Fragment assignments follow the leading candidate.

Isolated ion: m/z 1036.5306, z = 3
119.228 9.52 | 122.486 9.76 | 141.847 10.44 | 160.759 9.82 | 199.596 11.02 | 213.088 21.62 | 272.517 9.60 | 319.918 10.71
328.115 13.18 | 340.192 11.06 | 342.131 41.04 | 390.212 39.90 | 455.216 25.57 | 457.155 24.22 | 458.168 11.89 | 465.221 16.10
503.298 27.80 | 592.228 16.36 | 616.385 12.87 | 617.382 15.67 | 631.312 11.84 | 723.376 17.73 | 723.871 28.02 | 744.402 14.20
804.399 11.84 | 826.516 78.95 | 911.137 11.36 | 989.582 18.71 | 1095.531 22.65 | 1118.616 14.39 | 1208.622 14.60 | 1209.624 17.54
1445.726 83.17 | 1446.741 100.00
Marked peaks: 390.21 = y4 | 503.30 = y5 +L | 616.39 = y6 +L | 826.52 = y8 +PL | 989.58 = y9 +Y | 1118.62 = y10 +E | 1445.73 = y13 +PDD | 723.38 = y13 2+ | 465.22 = b4 | 804.40 = b7 +PIE | 1095.53 = b9 +YQ | 1208.62 = b10 +L | 213.09 = int PD | 328.12 = int PDD | 342.13 = int PDE | 455.22 = int LPDE | 631.31 = int PIEYQ | 744.40 = int PIEYQL | 723.87 = y13 2+ isotope | 1209.62 = b10 isotope | 1446.74 = y13 isotope
Shortlist:
1) GLFM[Oxidation]PIEYQLPDELPDDEYPLLLGTGR 90%
Modifications: oxidation on M4
Theoretical neutral mass: 3106.5209 Da
Matched intensity: 80%
Bond coverage: 11 of 26
Protein match: Formate dehydrogenase (DEACI_0613, A0A8S0WMR2)
Location: 405-431
Protein's organism: Acididesulfobacillus acetoxydans
Precursor neutral mass: 3106.570 Da

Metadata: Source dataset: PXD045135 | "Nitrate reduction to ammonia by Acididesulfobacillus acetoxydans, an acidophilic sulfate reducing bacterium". The sample comes from Acididesulfobacillus acetoxydans. The sample: strain: DSM 29876; material: cells; medium: anoxic basal medium with glycerol and yeast extract; time: mid-exponential phase; treatment: sulfate as electron acceptor (20 mM sulfate). The peptides result from digestion with trypsin. The instrument was Orbitrap Exploris 480, and the fragmentation method was HCD.